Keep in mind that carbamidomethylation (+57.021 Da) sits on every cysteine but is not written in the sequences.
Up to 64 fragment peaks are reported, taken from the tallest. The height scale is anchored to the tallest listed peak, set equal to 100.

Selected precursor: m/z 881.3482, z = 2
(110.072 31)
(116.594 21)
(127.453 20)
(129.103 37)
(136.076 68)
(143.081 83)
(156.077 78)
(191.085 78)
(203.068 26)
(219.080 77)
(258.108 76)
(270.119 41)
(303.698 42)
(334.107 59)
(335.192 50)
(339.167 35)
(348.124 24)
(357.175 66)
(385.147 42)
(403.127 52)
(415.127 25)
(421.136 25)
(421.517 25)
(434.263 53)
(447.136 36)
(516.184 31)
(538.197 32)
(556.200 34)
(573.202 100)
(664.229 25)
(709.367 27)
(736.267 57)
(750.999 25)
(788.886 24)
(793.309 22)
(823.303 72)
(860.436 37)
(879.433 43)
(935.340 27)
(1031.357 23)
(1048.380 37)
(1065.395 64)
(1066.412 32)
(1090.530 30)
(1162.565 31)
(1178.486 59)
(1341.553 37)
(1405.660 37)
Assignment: SMDSYLNQSYGMDNH
Certainty: high
PTMs: none
Calculated mass: 1760.6770 Da
Bonds covered: 12 of 14
Precursor neutral mass: 1760.682 Da
Peak assignments: {"y5": 573.202, "y1": 156.077, "a2": 191.085, "b2": 219.080, "y7": 823.303, "imm Y": 136.076, "y9": 1065.395, "b3": 334.107, "y10": 1178.486, "y6": 736.267, "b4-H2O": 403.127, "y3": 385.147, "y2": 270.119, "y11": 1341.553, "y9-NH3": 1048.380, "imm H": 110.072, "y4": 516.184, "internal DS": 203.068, "b4": 421.136, "b7-H2O": 793.309}

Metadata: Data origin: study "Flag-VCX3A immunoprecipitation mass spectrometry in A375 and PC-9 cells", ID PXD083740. This one is from Homo sapiens. Sample details: material: nuclear extract; genotype: doxycycline-inducible 3xFlag-VCX3A; extract: anti-Flag immunoprecipitate. Protein cleavage by trypsin. Data were collected with HCD fragmentation on Q Exactive HF.